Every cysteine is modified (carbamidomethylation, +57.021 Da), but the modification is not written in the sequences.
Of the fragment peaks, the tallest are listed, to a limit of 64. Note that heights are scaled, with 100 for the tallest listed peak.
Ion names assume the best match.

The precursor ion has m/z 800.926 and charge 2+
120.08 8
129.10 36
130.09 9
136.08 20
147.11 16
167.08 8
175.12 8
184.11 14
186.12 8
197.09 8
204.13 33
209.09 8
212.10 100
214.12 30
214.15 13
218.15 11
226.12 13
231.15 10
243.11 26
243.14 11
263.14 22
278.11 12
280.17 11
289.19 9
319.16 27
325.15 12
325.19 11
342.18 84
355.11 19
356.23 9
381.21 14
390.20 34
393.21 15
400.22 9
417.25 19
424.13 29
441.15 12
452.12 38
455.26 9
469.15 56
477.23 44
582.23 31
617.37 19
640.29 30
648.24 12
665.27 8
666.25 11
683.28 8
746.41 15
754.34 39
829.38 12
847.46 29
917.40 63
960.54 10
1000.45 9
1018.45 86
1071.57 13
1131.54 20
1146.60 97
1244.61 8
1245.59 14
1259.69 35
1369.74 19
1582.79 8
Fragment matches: 147.11 y1, 218.15 y2, 289.19 y3, 417.25 y4, 617.37 y6, 746.41 y7, 847.46 y8, 960.54 y9, 1146.60 y11, 1259.69 y12, 214.12 b2, 342.18 b3, 455.26 b4, 129.10 y1-H2O, 130.09 y1-NH3, 400.22 y4-NH3, 1071.57 y10-H2O, 1369.74 y13-H2O, 197.09 b2-NH3, 325.15 b3-NH3, 186.12 a2
Possible sequences: {"VNQIGT[+27.9949]LTESIQAAK": "fairly high"}
Mods: formylation on T6
Theoretical neutral mass: 1599.8468 Da
Explained intensity: 34%
Bonds covered: 11 of 14
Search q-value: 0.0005
From protein: Enolase (SMACR_00379, A0A8S8ZQ61)
Location: 348-362
Organism: Sordaria macrospora
Residues the ladder does not order: V1-N2, G5-T6, S10-I11

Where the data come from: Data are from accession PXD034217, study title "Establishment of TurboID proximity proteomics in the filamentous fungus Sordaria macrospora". Source organism: Sordaria macrospora. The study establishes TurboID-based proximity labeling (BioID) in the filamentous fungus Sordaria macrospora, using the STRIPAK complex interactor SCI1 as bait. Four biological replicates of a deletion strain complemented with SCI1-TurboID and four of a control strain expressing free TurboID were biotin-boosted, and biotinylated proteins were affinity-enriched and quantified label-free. Sample details: material: mycelium; medium: Sordaria Westergaard's medium with 50 nM biotin and 40 mg/L arginine; time: 4 days growth; treatment: biotin boost 10 µM, 30 min; extract: biotin affinity purification (Strep-Tactin). Digestion of the proteins employed trypsin. Spectra from Q Exactive HF. The peak lists were processed by MaxQuant, which moves fragments of known charge to their 1+ m/z.